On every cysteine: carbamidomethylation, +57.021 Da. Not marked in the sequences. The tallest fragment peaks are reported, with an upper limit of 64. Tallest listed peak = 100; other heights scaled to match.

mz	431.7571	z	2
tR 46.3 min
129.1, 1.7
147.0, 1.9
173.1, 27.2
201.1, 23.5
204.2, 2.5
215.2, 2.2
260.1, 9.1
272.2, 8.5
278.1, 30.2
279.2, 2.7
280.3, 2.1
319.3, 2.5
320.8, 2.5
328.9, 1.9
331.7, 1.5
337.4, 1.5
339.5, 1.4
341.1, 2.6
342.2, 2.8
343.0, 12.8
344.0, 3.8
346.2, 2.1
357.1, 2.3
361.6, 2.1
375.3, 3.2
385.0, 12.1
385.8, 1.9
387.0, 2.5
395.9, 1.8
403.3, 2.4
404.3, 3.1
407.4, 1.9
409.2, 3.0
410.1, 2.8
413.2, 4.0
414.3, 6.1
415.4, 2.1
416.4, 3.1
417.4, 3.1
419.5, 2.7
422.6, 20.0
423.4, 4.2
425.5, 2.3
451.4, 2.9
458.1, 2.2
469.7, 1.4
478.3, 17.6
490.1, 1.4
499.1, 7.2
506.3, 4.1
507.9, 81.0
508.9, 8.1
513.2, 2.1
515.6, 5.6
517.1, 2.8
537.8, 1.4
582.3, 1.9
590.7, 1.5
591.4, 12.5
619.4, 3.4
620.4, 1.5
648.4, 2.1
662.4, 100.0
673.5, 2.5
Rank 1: SIALAM[+15.9949]IK (0.99)
Modified residues: oxidation on M6; Molecular formula: C38H71N9O11S; Calculated monoisotopic mass: 861.4994 Da; Matched intensity: 44%; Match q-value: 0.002; From protein: Aminomethyltransferase (gcvT, A6QH81); Precursor neutral mass: 861.500 Da
Peak annotations: 260.1 (y2) | 478.3 (y4) | 591.4 (y5) | 662.4 (y6) | 201.1 (b2) | 272.2 (b3) | 173.1 (a2) | 422.6 (precursor-H2O++)

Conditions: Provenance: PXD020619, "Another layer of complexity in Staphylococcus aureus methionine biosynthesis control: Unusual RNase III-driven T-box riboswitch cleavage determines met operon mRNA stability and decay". The analysed material came from Staphylococcus aureus subsp. aureus str. Newman. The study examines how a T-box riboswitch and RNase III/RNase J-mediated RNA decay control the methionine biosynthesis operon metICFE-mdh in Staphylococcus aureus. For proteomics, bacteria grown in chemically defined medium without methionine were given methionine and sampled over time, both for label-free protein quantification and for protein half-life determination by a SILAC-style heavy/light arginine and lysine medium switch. Sample details: strain: Newman; material: cells; medium: chemically defined medium without methionine; treatment: methionine addition after methionine deprivation; dose: 10 mM methionine; time: 60 min after methionine addition; method: Orbitrap Elite, label-free. The peptides come from proteins digested with trypsin. MS/MS fragmentation: CID. Fragment masses are of low resolution, good to about 0.5 m/z.